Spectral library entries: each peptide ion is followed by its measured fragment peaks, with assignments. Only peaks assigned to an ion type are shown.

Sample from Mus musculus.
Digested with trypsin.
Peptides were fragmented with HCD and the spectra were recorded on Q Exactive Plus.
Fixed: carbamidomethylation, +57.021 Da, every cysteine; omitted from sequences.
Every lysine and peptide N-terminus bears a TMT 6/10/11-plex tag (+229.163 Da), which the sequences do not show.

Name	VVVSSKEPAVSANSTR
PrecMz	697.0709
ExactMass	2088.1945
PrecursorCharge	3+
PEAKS
112.087 44 = R-NH3 immonium;
158.092 98 = y1-NH3;
169.097 76 = int. PA;
175.118 346 = y1;
230.169 1000 = intact tag;
259.139 52 = y2-NH3;
268.165 44 = int. PAV;
276.166 42 = y2;
301.243 318 = a1;
329.237 505 = b1;
346.170 49 = y3-NH3;
363.197 35 = y3;
400.311 61 = a2;
428.306 370 = b2;
460.214 56 = y4-NH3;
527.373 176 = b3;
529.850 168 = b6++;
594.372 317 = b7++;
614.405 58 = b4;
635.308 97 = y6;
678.417 139 = b9++;
678.918 163 = b9++ isotope;
691.063 37 = p-H2O+++;
691.399 96 = p-NH3+++;
694.886 36 = y11++;
727.949 81 = b10++;
728.453 99 = b10++ isotope;
734.377 50 = y7;
738.402 53 = y12++;
762.459 41 = b11-H2O++;
771.464 72 = b11++;
781.916 58 = y13++;
782.421 79 = y13++ isotope;
831.445 52 = y14++;
831.954 95 = y14++ isotope;
880.985 118 = y15++;
881.487 173 = y15++ isotope;
885.447 49 = y9-NH3;
902.466 422 = y9;
1031.516 51 = y10
Chance of being right: 99%

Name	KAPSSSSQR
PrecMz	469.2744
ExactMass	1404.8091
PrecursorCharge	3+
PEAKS
101.071 66 = Q immonium;
112.087 193 = R-NH3 immonium;
158.092 277 = y1-NH3;
175.118 1000 = y1;
230.169 717 = intact tag;
294.216 461 = b1++;
329.734 342 = b2++;
421.777 254 = b4++;
463.270 260 = p-H2O+++;
465.292 237 = b5++;
499.804 169 = b6-H2O++;
508.808 366 = b6++;
552.324 74 = b7++;
651.300 69 = y6;
748.350 390 = y7;
819.386 211 = y8
Chance of being right: 99%

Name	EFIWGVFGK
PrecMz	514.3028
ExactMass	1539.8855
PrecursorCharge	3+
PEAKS
120.081 1000 = F immonium;
159.092 361 = W immonium;
177.102 16 = int. FG-CO;
205.097 16 = int. FG;
230.170 364 = intact tag;
244.108 32 = int. WG;
290.687 43 = y3++;
331.218 58 = a1;
359.212 235 = b1;
376.276 275 = y1;
433.297 749 = y2;
447.238 31 = int. FIW;
478.286 96 = a2;
506.281 477 = b2;
580.365 429 = y3;
591.371 102 = a3;
619.365 314 = b3;
679.432 15 = y4;
736.454 43 = y5;
777.449 36 = a4;
805.443 87 = b4;
862.466 318 = b5
Chance of being right: 99%

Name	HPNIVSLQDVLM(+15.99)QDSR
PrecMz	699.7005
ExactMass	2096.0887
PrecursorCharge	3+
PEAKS
101.071 89 = Q immonium;
110.071 178 = H immonium;
158.092 50 = y1-NH3;
173.128 107 = int. SL-CO;
175.118 172 = y1;
187.107 44 = int. VS;
201.123 38 = int. SL;
212.102 177 = int. PN;
230.169 440 = intact tag;
242.149 39 = int. LQ;
244.092 106 = int. QD;
262.150 457 = y2;
289.665 1000 = b3++;
325.186 75 = int. PNI;
339.233 92 = a1;
346.207 475 = b4++;
360.197 64 = int. VLM(+15.99);
367.228 580 = b1;
377.178 41 = y3;
395.741 73 = b5++;
430.252 293 = b6-H2O++;
439.257 74 = b6++;
505.235 74 = y4;
578.323 212 = b3;
588.272 89 = y5-CH4SO;
617.339 48 = b9++;
652.269 71 = y5;
663.412 97 = a4;
691.406 174 = b4;
701.356 135 = y6-CH4SO;
765.352 64 = y6;
790.475 98 = b5;
800.423 114 = y7-CH4SO;
859.497 58 = b6-H2O;
864.421 37 = y7;
877.507 49 = b6;
915.449 126 = y8-CH4SO;
979.446 45 = y8;
1043.510 71 = y9-CH4SO
Chance of being right: 99%